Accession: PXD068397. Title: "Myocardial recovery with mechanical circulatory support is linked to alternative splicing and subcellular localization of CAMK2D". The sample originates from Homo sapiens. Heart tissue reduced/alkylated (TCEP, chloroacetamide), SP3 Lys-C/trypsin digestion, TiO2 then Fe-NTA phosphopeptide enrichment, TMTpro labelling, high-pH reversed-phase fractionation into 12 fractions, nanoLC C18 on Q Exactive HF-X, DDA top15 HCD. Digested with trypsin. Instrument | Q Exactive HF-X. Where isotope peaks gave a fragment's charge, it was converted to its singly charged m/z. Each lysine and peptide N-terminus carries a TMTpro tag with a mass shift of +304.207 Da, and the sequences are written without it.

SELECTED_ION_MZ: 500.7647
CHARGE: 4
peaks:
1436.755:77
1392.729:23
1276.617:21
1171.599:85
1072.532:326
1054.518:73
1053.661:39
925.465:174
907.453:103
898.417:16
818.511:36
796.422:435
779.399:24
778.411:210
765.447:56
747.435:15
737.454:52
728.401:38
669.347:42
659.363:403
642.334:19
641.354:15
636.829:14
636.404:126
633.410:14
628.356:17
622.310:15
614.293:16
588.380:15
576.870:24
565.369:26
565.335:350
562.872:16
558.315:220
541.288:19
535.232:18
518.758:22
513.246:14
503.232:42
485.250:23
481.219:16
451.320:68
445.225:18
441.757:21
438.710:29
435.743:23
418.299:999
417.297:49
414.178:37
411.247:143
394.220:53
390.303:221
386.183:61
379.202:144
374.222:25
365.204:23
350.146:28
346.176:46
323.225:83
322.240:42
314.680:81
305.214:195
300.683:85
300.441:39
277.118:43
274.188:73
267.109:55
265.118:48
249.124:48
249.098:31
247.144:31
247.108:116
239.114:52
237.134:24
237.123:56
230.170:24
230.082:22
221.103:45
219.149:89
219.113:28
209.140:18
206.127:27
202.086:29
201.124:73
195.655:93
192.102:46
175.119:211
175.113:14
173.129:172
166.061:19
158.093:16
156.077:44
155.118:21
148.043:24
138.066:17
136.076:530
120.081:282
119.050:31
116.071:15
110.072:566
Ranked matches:
#1 IM(+15.99)YTVFEHTFHVR, probability 0.99
Elemental formula: C87[13C]7H139N21[15N]2O23S | Intensity explained: 78% | Bonds covered: 12 of 12 | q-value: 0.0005 | Protein: Glycine--tRNA ligase (GARS1, P41250) | Location: 584-596 | Taxon: Homo sapiens | Stretches of unproven order: none
Labelled peaks: [(110.072, "imm. H"), (120.081, "imm. F"), (136.076, "imm. Y"), (158.093, "y1-NH3+"), (173.129, "internal TV-CO"), (175.119, "y1+"), (201.124, "internal TV"), (206.127, "y3++"), (209.140, "internal HV-CO"), (219.149, "internal VF-CO"), (221.103, "internal HT-H2O"), (237.123, "internal YT-CO"), (237.134, "internal HV"), (239.114, "internal HT"), (247.108, "internal YT-H2O"), (247.144, "internal VF"), (249.098, "internal EH-H2O"), (249.124, "internal TF"), (265.118, "internal YT"), (267.109, "internal EH"), (274.188, "y2+"), (277.118, "internal FE"), (305.214, "tag ion"), (386.183, "internal HTF"), (390.303, "a1+"), (394.220, "y3-NH3+"), (411.247, "y3+"), (414.178, "internal FEH"), (418.299, "b1+"), (485.250, "internal TFHV"), (513.246, "internal VFEH"), (541.288, "y4-NH3+"), (558.315, "y4+"), (565.335, "b2+"), (636.829, "y10++"), (641.354, "y5-H2O+"), (642.334, "y5-NH3+"), (659.363, "y5+"), (728.401, "b3+"), (765.447, "b4-CH4SO+"), (778.411, "y6-H2O+"), (779.399, "y6-NH3+"), (796.422, "y6+"), (907.453, "y7-H2O+"), (925.465, "y7+"), (1054.518, "y8-H2O+"), (1072.532, "y8+"), (1171.599, "y9+")]